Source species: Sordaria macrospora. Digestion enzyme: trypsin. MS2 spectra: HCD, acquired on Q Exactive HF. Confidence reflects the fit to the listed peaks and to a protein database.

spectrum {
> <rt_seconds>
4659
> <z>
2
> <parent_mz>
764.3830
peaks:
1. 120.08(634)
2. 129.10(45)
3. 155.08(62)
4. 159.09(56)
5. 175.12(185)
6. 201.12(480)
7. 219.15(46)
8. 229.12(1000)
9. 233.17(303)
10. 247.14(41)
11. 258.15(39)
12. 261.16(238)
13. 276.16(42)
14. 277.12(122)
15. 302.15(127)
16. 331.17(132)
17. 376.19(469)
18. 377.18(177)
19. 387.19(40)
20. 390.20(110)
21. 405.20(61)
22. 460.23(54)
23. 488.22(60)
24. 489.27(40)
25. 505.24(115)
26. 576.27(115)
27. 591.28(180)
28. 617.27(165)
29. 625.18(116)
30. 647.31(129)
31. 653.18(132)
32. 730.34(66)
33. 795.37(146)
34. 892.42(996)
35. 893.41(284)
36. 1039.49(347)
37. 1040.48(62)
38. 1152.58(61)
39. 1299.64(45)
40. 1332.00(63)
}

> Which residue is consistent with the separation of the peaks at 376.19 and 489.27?
The residue matching the gap of 113.08 is leucine or isoleucine (L/I), residue mass 113.08.

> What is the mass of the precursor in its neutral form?
1526.751 Da. Working: subtract the proton mass 1.00728 from the m/z, then multiply by 2.

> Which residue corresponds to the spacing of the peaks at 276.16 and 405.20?
With a residue mass of 129.04, glutamate (E) matches the gap of 129.04.

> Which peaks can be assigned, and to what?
{"y2": 276.16, "y3": 405.20, "y4": 591.28, "y6": 795.37, "y7": 892.42, "y8": 1039.49, "y9": 1152.58, "y10": 1299.64, "b2": 229.12, "b3": 376.19, "b4": 489.27, "y1-18": 129.10, "y2-18": 258.15, "y3-18": 387.19, "a2": 201.12, "int(PG)": 155.08, "int(FL-28)": 233.17, "int(FL)": 261.16, "int(EF)": 277.12, "int(FPG)": 302.15, "int(EFL)": 390.20, "int(PGFWE)": 617.27, "imm(F)": 120.08, "imm(W)": 159.09}

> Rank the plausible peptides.
- VEFLFPGFWEEK (99%)

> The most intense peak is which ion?
The peak at m/z 229.12 is the ion b2, which here means the first 2 residues (VE), charge 1+.